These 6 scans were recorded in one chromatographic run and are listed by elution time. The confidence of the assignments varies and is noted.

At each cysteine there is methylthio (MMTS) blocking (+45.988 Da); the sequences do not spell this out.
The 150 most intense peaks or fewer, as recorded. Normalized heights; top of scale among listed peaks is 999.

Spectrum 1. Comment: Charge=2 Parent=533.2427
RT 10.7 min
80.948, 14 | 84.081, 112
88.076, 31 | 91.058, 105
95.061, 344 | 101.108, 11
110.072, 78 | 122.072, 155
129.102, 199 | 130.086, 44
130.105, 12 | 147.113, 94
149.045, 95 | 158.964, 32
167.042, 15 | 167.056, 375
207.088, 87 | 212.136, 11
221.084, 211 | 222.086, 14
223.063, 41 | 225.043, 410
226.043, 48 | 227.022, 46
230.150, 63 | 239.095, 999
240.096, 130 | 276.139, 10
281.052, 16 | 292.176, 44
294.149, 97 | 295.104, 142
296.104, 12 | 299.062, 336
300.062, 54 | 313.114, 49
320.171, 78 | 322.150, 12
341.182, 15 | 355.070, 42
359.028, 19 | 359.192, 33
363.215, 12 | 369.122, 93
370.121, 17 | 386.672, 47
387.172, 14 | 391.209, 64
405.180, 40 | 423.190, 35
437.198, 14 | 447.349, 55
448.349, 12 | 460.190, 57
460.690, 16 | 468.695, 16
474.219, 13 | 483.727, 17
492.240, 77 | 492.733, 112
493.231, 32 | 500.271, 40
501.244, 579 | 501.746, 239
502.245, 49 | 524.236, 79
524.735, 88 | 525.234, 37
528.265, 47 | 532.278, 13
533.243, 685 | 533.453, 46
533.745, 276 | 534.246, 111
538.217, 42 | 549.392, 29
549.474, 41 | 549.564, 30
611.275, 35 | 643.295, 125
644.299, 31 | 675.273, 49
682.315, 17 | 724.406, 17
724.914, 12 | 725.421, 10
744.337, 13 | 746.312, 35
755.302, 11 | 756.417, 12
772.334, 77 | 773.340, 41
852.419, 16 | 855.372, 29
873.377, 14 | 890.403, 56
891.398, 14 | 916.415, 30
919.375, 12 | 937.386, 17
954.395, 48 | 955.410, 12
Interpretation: no confident match

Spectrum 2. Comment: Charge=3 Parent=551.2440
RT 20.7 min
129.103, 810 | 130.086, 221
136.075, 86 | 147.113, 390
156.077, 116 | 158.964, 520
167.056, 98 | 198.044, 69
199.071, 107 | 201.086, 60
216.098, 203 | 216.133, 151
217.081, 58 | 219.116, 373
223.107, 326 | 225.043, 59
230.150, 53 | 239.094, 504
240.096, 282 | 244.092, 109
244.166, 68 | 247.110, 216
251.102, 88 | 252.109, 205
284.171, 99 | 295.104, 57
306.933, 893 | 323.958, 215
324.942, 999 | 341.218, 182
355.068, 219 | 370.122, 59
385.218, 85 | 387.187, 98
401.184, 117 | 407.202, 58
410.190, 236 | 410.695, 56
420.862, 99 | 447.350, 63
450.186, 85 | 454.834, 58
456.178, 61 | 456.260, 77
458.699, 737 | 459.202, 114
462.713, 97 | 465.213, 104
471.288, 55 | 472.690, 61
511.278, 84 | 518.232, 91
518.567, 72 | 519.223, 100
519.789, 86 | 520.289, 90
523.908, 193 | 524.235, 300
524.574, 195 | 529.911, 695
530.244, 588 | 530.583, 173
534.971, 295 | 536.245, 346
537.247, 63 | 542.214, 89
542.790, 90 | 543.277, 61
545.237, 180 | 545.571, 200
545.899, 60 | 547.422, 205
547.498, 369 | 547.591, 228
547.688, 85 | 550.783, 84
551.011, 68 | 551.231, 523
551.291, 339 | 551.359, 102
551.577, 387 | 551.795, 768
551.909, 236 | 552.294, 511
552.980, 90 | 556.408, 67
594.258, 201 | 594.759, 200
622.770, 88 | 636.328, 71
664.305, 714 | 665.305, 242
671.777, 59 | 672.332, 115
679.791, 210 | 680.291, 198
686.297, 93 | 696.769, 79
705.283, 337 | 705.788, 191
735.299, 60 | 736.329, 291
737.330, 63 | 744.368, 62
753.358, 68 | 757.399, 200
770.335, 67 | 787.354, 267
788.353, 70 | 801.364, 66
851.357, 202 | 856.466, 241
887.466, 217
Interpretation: RSYEQHN(+0.98)GVDGNM(+15.99)K, 0.99
PTMs: deamidation on N7 and oxidation on M13 | Share of listed intensity explained: 35%
Fragment matches: y1-18 = 129.103; b7(2+) = 458.699; b5 = 664.305; p-64(3+) = 529.911; p-64(3+) 13C = 530.244; y1 = 147.113; b4 = 536.245; y7 = 736.329; y8-64 = 787.354; b5 13C = 665.305; y1-17 = 130.086; b12(2+) = 679.791; y8 = 851.357; b10(2+) = 594.258; b10(2+) 13C = 594.759; p-17(3+) = 545.571; b12(2+) 13C = 680.291; p-18(3+) = 545.237; p-64(3+) 13C2 = 530.583; b6(2+) = 401.184; y7-64 = 672.332; b7(2+) 13C = 459.202; y4 = 465.213; b4-17 = 519.223; b4-18 = 518.232; b11(2+) = 622.770; imm. Y = 136.075; b7-17(2+) = 450.186; y8-64 13C = 788.353; b6 = 801.364; b4 13C = 537.247; y7 13C = 737.330; b3 = 407.202; y2-64 = 230.150

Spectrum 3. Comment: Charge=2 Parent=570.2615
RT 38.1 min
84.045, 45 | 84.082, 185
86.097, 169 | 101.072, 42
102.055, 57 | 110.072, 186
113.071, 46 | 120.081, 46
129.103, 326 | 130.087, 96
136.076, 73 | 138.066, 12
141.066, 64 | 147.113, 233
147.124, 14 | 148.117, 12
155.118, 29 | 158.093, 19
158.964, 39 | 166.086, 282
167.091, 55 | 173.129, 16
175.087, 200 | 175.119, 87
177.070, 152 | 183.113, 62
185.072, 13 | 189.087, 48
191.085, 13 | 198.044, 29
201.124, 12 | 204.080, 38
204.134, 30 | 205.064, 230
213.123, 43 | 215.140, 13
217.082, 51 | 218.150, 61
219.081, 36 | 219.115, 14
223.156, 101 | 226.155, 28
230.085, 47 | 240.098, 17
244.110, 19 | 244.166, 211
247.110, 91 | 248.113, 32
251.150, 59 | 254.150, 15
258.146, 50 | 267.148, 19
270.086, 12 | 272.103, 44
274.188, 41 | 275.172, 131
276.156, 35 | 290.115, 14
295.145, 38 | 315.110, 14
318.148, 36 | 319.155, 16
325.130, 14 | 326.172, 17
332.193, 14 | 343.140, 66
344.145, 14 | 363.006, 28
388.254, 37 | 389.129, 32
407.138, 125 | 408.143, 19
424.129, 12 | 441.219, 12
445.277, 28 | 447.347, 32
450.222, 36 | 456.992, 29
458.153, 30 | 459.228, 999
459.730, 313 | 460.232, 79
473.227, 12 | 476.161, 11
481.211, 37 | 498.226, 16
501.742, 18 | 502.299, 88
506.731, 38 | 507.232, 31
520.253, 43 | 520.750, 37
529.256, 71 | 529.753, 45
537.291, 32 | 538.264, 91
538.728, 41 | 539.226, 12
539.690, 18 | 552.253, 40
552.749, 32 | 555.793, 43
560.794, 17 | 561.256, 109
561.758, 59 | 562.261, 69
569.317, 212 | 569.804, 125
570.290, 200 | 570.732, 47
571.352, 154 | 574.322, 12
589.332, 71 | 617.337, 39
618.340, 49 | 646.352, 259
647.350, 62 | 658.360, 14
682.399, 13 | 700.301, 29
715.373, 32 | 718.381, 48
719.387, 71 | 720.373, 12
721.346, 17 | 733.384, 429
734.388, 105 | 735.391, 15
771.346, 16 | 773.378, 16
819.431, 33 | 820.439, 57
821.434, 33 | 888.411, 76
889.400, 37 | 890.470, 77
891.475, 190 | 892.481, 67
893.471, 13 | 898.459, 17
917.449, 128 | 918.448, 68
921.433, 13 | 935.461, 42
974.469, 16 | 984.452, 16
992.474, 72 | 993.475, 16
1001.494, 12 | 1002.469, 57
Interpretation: M(+15.99)GW(+15.99)SGSGGLGAK, 0.90
PTMs: oxidation on M1 and oxidation on W3 | Share of listed intensity explained: 51%
Fragment matches: y10-18(2+) = 459.228; y9 = 733.384; y1-18 = 129.103; y10-18(2+) 13C = 459.730; y8 = 646.352; y1 = 147.113; b2 = 205.064; imm. K-17 = 84.082; imm. L/I = 86.097; a2 = 177.070; y3 = 275.172; y10-18 = 917.449; b3 = 407.138; p-18(2+) = 561.256; y9 13C = 734.388; y1-17 = 130.087; p-64(2+) = 538.264; y6 = 502.299; y10-18(2+) 13C2 = 460.232; y11 = 992.474; y7 = 589.332; p-18(2+) 13C2 = 562.261; y10-18 13C = 918.448; b3-64 = 343.140; b2-64 = 141.066; y8 13C = 647.350; y2 = 218.150; p-18(2+) 13C = 561.758; y3-17 = 258.146; int. W(+15.99)S-18 = 272.103; y10 = 935.461; y4 = 388.254; b3-18 = 389.129; y9-18 = 715.373; y5 = 445.277; b3 13C = 408.143; y11 13C = 993.475; y11-18 = 974.469; y9 13C2 = 735.391; int. W(+15.99)S = 290.115; b3-64 13C = 344.145; y1 13C = 148.117; y2-17 = 201.124; b4-18 = 476.161

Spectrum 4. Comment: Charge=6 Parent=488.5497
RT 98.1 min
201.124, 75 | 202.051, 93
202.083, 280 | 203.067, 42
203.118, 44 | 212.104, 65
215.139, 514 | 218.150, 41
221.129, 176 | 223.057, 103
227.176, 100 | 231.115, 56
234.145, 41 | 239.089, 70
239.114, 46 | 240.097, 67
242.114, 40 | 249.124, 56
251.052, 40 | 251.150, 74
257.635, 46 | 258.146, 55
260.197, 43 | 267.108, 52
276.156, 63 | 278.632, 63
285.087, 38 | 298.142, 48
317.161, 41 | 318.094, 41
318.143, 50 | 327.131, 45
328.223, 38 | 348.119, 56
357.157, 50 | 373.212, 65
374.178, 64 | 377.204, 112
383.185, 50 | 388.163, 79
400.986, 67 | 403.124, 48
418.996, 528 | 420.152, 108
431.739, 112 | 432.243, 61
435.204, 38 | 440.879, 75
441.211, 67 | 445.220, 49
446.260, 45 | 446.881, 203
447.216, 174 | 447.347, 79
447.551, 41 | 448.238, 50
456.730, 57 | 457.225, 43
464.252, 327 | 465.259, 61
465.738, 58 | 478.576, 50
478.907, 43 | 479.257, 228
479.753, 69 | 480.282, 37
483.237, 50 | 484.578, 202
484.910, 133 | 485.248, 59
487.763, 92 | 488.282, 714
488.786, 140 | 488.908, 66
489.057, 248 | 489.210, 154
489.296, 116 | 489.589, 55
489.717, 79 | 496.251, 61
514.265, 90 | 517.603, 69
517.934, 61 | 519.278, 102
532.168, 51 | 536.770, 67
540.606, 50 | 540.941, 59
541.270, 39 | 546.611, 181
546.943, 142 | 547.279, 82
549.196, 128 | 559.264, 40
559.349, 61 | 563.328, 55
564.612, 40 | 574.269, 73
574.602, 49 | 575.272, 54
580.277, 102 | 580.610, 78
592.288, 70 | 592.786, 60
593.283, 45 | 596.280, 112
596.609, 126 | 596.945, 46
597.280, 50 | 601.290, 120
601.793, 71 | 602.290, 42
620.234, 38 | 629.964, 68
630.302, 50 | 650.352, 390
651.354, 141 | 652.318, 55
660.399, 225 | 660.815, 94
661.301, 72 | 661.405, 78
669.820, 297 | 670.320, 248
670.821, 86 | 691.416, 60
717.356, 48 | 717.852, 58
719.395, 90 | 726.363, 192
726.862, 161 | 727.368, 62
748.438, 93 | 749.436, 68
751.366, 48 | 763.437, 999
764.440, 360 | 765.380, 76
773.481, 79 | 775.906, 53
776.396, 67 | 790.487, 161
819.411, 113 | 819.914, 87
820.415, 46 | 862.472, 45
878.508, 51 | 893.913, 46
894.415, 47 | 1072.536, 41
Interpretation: SNW(+31.99)EAGNTFTCSVLHEGLHNHHTEK, 0.90
PTMs: dioxidation on W3 | Share of listed intensity explained: 34%
Fragment matches: y11(2+) = 669.820; b2 = 202.083; y11(2+) 13C = 670.320; y11(3+) = 446.881; y12(3+) = 484.578; y12(2+) = 726.363; y14(3+) = 546.611; y11(3+) 13C = 447.216; y12(2+) 13C = 726.862; y14(3+) 13C = 546.943; y12(3+) 13C = 484.910; b4 = 549.196; y15(3+) 13C = 596.609; y10(2+) = 601.290; y14(2+) = 819.411; y15(3+) = 596.280; y3 = 377.204; b3 = 420.152; y11-18(2+) = 660.815; y4 = 514.265; y14(2+) 13C = 819.914; y11(2+) 13C2 = 670.821; y14(3+) 13C2 = 547.279; y11-17(2+) = 661.301; y10(2+) 13C = 601.793; y10-18(2+) = 592.288; y13(3+) = 517.603; y16(3+) = 629.964; y9(2+) = 536.770; y6-18(2+) = 374.178; y2 = 276.156; y12(2+) 13C2 = 727.368; y13(3+) 13C = 517.934; y4-18 = 496.251; y10-18(2+) 13C = 592.786; y12(3+) 13C2 = 485.248; y12-17(2+) = 717.852; y4-17(2+) = 249.124; y2-18 = 258.146; b4-17 = 532.168; y16(3+) 13C = 630.302; y15(3+) 13C3 = 597.280; y6(2+) = 383.185; y12-18(2+) = 717.356; b3-17 = 403.124; y15(2+) 13C = 894.415; y4(2+) = 257.635; y15(2+) = 893.913; y14(2+) 13C2 = 820.415; y15(3+) 13C2 = 596.945; y10-18(2+) 13C2 = 593.283; y10(2+) 13C2 = 602.290; y11(3+) 13C2 = 447.551; y9 = 1072.536; y5-18(2+) = 317.161; b5 = 620.234

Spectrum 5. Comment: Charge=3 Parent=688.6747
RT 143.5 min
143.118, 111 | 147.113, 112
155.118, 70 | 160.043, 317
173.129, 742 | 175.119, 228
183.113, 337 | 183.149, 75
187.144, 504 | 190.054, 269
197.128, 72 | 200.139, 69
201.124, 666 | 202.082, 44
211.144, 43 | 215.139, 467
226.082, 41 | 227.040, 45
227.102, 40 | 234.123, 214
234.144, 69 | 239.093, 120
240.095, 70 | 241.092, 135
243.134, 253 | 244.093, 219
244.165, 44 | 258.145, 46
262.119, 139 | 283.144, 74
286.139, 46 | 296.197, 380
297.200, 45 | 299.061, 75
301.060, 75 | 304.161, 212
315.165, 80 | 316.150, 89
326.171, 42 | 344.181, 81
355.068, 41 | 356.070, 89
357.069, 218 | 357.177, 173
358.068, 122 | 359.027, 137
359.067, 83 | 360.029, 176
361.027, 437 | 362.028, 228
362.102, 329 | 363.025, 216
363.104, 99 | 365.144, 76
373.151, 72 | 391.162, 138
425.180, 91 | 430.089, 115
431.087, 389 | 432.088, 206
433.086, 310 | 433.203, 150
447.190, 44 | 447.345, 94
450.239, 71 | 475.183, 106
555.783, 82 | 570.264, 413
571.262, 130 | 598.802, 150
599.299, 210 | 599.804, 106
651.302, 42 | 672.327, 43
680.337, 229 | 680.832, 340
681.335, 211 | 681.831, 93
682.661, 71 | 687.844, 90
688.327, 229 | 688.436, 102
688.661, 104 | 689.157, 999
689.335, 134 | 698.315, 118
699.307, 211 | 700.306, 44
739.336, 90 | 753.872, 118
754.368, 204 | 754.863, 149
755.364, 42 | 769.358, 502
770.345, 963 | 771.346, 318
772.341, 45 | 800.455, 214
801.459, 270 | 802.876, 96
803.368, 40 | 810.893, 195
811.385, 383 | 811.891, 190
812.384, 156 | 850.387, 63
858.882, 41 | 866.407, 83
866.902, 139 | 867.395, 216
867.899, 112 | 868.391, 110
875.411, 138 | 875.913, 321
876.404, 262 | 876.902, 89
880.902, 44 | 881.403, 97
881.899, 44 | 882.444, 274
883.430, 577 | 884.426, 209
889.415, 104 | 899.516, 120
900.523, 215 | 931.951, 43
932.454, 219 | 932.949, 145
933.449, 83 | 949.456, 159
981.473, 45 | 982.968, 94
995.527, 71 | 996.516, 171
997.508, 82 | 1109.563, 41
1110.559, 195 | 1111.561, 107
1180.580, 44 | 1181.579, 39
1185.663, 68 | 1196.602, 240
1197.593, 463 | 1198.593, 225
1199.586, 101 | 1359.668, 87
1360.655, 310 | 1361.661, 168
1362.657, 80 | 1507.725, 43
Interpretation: VTLENFYSNLIAQ(+0.98)HEER, 0.95
PTMs: deamidation on Q13 | Share of listed intensity explained: 53%
Fragment matches: y6 = 770.345; a2 = 173.129; b2 = 201.124; y7 = 883.430; int. TL-28 = 187.144; int. TL = 215.139; y10 = 1197.593; y4 = 570.264; y13(2+) = 811.385; b3-18 = 296.197; y11(2+) = 680.832; b2-18 = 183.113; y14(2+) = 875.913; y6 13C = 771.346; y11 = 1360.655; int. LE = 243.134; y1 = 175.119; y10 13C = 1198.593; int. EN = 244.093; y15(2+) = 932.454; y14-17(2+) = 867.395; int. NF-28 = 234.123; y2 = 304.161; y11(2+) 13C = 681.335; y5 = 699.307; y10(2+) = 599.299; y7 13C = 884.426; y12(2+) = 754.368; y9 = 1110.559; y13(2+) 13C = 811.891; int. LEN = 357.177; y8 = 996.516; y11 13C = 1361.661; y3 = 433.203; y12(2+) 13C = 754.863; y15(2+) 13C = 932.949; int. NF = 262.119; y14-18(2+) = 866.902; int. ENF = 391.162; y14-17(2+) 13C = 867.899; y9 13C = 1111.561; y10(2+) 13C = 599.804; y10 13C2 = 1199.586; y13-17(2+) = 802.876; y16(2+) = 982.968; y11(2+) 13C2 = 681.831; int. NFY = 425.180; y15(2+) 13C2 = 933.449; y7-17 = 866.407; y9(2+) = 555.783; int. TLE = 344.181; y11 13C2 = 1362.657; int. SNL = 315.165; int. YSN = 365.144; int. ENF-18 = 373.151; int. TL-18 = 197.128; b3-18 13C = 297.200; int. SN = 202.082; y5 13C = 700.306; y12 = 1507.725; y12(2+) 13C2 = 755.364; int. TLE-18 = 326.171; int. EN-18 = 226.082

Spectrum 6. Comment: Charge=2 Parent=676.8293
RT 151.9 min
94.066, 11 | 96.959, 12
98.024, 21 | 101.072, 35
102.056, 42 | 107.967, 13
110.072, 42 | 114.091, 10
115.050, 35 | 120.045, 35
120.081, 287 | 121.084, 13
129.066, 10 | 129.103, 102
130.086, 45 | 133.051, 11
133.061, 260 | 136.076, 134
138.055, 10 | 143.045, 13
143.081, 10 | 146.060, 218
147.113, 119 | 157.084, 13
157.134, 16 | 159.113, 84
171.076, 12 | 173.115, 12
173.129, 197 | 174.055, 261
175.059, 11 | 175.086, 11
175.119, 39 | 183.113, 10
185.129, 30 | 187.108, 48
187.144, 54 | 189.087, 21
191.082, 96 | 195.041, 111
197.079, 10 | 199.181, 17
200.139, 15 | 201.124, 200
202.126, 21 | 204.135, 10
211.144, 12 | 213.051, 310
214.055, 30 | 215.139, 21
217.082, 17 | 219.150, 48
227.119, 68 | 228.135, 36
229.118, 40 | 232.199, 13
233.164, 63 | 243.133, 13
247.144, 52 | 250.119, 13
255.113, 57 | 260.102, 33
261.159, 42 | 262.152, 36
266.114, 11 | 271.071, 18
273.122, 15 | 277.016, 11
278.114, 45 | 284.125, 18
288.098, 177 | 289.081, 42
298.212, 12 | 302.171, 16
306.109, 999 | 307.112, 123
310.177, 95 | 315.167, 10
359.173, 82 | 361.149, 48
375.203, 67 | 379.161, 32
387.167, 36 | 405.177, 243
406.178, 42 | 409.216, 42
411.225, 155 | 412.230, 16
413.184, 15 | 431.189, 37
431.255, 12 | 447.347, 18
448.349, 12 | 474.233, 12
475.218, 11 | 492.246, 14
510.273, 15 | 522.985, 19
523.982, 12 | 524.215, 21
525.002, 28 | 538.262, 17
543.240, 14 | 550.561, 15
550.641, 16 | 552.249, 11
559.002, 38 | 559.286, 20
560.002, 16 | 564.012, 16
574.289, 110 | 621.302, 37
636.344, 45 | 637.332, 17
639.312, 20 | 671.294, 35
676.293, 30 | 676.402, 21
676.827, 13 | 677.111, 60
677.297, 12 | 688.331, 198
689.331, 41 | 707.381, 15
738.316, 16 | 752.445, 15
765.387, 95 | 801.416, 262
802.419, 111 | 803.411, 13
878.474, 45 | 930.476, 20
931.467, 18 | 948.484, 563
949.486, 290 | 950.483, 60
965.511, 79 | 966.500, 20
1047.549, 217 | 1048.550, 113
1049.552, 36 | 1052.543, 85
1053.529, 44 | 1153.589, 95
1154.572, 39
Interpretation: DW(+3.99)VFINYTYK, 0.70; else DW(+3.99)VFLNYTYK, 0.15
Leucine and isoleucine cannot be told apart here.
Fragment matches for the first candidate: b2 = 306.109; y7 = 948.484; y7 13C = 949.486; imm. F = 120.081; y6 = 801.416; b3 = 405.177; y8 = 1047.549; y5 = 688.331; b2-18 = 288.098; y3 = 411.225; imm. Y = 136.076; b2 13C = 307.112; y1 = 147.113; y8 13C = 1048.550; y6 13C = 802.419; y4 = 574.289; y1-18 = 129.103; y2 = 310.177; int. FIN = 375.203; int. FI-28 = 233.164; y7 13C2 = 950.483; int. VF = 247.144; int. VF-28 = 219.150; int. NYT-18 = 361.149; a2 = 278.114; y1-17 = 130.086; b3 13C = 406.178; int. FI = 261.159; y5 13C = 689.331; int. IN = 228.135; b3-18 = 387.167; y8 13C2 = 1049.552; int. NYT = 379.161; y7-18 = 930.476; y3 13C = 412.230; int. IN-28 = 200.139; int. INYT = 492.246; p(2+) = 676.827; imm. F 13C = 121.084; b4 = 552.249

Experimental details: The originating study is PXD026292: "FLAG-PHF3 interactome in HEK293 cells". Sample organism: Homo sapiens. The sample: strain: HEK293T; material: cells (anti-FLAG immunoprecipitate); treatment: empty vector control; time: 48 h after transfection; extract: glycine eluate, trypsin digest. The peptides come from proteins digested with trypsin. Setup: Q Exactive, HCD.